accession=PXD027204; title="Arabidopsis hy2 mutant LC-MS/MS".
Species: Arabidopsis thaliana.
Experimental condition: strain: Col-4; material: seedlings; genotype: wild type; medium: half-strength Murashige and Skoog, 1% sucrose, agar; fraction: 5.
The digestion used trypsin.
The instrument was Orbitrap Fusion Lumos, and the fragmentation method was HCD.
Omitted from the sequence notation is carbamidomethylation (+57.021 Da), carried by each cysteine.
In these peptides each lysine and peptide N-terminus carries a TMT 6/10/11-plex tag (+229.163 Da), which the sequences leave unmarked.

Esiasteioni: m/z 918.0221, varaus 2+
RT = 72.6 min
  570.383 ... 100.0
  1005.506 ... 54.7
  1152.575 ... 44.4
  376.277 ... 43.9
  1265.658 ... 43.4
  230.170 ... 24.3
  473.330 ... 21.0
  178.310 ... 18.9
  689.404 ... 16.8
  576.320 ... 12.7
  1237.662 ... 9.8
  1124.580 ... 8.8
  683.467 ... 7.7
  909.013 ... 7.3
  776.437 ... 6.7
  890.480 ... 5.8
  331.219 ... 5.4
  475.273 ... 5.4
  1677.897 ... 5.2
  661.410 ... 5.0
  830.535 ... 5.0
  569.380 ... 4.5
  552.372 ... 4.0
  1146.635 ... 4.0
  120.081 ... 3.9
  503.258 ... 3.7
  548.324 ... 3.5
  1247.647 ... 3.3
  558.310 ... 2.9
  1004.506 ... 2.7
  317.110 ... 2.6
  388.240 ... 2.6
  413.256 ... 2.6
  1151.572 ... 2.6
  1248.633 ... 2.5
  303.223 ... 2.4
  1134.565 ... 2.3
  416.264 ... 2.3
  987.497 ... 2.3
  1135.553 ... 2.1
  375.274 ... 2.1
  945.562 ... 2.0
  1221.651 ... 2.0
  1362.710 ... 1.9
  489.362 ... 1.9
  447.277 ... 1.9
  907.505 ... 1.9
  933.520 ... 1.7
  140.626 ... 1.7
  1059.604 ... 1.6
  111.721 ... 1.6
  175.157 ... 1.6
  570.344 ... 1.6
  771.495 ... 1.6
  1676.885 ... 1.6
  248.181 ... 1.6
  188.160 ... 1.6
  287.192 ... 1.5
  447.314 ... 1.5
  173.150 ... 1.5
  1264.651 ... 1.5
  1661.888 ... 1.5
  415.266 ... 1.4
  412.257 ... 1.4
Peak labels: 376.277: y1+ +K | 473.330: y2+ +P | 570.383: y3+ +P | 683.467: y4+ +L | 830.535: y5+ +F | 945.562: y6+ +D | 1059.604: y7+ +N | 1146.635: y8+ +S | 331.219: b1+ +T | 388.240: b2+ +G | 475.273: b3+ +S | 576.320: b4+ +T | 689.404: b5+ +I | 776.437: b6+ +S | 890.480: b7+ +N | 1005.506: b8+ +D | 1152.575: b9+ +F | 1265.658: b10+ +L | 1362.710: b11+ +P | 552.372: y3-H2O+ | 558.310: b4-H2O+ | 987.497: b8-H2O+ | 1134.565: b9-H2O+ | 1135.553: b9-NH3+ | 1247.647: b10-H2O+ | 1248.633: b10-NH3+ | 303.223: a1+ | 447.277: a3+ | 548.324: a4+ | 661.410: a5+ | 1124.580: a9+ | 1237.662: a10+ | 909.013: prec-H2O++ | 317.110: internal SND | 120.081: Imm-F | 230.170: whole tag
Proposed sequence: TGSTISNDFLPPK (99%)
Mods: only the fixed ones; Formula: C77[13C]8H137N17[15N]2O25; Theoretical neutral mass: 1834.0242 Da; Bonds covered: 12 of 12; Observed mass: 1834.030 Da